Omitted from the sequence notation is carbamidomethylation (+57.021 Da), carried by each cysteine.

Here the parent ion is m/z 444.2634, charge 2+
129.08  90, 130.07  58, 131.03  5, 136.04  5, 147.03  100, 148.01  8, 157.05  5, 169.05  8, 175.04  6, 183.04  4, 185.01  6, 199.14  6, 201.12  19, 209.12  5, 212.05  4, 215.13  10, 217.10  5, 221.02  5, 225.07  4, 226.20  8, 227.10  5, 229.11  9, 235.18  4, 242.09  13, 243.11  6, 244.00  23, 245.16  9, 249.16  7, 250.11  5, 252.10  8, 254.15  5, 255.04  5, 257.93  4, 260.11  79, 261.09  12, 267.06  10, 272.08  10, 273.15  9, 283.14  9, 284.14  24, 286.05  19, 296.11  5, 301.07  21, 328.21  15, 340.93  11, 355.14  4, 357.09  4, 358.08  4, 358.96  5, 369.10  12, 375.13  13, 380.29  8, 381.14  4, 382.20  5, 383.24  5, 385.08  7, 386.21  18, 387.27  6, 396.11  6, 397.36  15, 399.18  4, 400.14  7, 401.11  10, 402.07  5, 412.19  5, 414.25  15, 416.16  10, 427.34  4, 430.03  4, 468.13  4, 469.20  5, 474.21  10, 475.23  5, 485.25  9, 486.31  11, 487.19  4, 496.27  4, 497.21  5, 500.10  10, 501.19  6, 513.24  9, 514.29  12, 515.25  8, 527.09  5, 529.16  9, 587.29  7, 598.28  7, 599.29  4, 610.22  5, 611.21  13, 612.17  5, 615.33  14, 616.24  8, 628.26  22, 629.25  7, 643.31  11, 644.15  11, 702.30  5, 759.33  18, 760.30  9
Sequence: KGDIVDIK
Confidence in the match: highly likely, 90%
Modifications: none | Elemental formula: C39H70N10O13 | Theoretical neutral mass: 886.5124 Da | Cleavages seen: 7 of 7 | Precursor neutral mass: 886.512 Da
Marked peaks:
y1	147.03
y1-H2O	129.08
y2	260.11
b3-NH3	284.14
b6	628.26
b3	301.07
y7	759.33
a4	386.21
b4	414.25
b6-NH3	611.21
y2-H2O	242.09
y3	375.13
y4	474.21
a5	485.25
b3-H2O	283.14
y7 iso1	760.30
b5	513.24
y7++	380.29
b2-NH3	169.05
y5	587.29
b6 iso1	629.25
b4-H2O	396.11
b6-NH3 iso1	612.17
b6-H2O	610.22
y6	702.30
b5-NH3	496.27
y3-NH3	358.08

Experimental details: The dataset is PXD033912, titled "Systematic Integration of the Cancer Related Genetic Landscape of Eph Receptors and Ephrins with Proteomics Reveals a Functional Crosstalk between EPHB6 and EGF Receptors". The sample was prepared from Homo sapiens. The study builds a network of genetic interactions of Eph receptors and ephrins in cancer and validates it by focusing on EPHB6. Proximity biotinylation (BioID) in HEK293 cells compares EPHB6-BirA*-FLAG bait against a YFP-BirA*-FLAG control to find EPHB6-proximal proteins, such as ErbB family receptors. Experimental condition: strain: HEK293 Flp-In T-REx; material: cells; extract: streptavidin pulldown (BioID). Data acquired on Orbitrap Fusion. The fragment scans are low resolution (about ±0.5 m/z).